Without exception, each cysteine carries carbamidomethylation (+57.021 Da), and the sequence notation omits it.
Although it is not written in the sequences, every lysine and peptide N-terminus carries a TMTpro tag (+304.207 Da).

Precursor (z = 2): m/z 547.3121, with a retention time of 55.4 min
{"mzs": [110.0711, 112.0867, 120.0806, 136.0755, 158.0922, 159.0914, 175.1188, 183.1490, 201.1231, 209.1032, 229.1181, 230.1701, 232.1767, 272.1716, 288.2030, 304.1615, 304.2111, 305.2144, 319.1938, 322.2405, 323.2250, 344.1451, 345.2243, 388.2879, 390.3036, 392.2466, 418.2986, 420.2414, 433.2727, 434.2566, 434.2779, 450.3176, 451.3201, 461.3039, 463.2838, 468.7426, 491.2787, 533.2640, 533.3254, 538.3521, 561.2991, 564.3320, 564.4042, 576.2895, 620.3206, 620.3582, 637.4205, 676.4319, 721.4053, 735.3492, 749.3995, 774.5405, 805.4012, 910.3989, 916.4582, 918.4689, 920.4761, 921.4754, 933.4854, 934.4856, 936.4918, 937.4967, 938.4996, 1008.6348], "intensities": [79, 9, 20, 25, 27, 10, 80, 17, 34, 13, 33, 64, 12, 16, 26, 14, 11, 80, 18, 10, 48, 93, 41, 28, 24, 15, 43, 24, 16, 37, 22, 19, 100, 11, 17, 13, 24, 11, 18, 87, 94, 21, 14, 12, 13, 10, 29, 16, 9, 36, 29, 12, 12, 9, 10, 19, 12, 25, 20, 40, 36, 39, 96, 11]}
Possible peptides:
1. LDSELGR (confidence 0.95)
Modified residues: only the fixed ones | Mass error: -0.3 ppm | Species: Mus musculus | Measured neutral mass: 1092.610 Da
Annotated peaks:
112.0867  immonium R-NH3
158.0922  y1-NH3
175.1188  y1
305.2144  whole tag
345.2243  y3
390.3036  a1
418.2986  b1
533.3254  b2
561.2991  y5
620.3582  b3
721.4053  a4
749.3995  b4

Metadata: Species sampled: Mus musculus. Conditions of this sample: material: chondrocytes; extract: total protein (unenriched); fraction: 08. Proteins were cut into peptides with trypsin. Source instrument: Orbitrap Fusion Lumos.